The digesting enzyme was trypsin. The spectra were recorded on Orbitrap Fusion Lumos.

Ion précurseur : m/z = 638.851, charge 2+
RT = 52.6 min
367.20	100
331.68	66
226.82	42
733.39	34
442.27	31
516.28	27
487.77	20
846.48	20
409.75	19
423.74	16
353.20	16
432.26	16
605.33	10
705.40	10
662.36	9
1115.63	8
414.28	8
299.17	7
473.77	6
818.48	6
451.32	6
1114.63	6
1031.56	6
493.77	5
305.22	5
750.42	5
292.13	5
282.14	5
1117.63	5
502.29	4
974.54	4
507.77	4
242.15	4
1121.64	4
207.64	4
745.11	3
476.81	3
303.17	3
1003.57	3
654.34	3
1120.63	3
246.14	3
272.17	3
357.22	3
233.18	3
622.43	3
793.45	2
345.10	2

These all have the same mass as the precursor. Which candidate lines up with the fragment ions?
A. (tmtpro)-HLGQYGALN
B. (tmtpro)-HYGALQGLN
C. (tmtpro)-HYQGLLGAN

Candidate B.

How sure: 99%
Peak labels: 246.14 = y2 | 442.27 = b1 | 605.33 = b2 | 662.36 = b3 | 733.39 = b4 | 367.20 = b4 2+ | 846.48 = b5 | 423.74 = b5 2+ | 974.54 = b6 | 487.77 = b6 2+ | 1031.56 = b7 | 516.28 = b7 2+ | 507.77 = b7-NH3 2+ | 414.28 = a1 | 705.40 = a4 | 818.48 = a5 | 1003.57 = a7 | 242.15 = internal-LQ | 292.13 = internal-YGA | 299.17 = internal-LQG | 305.22 = tag ion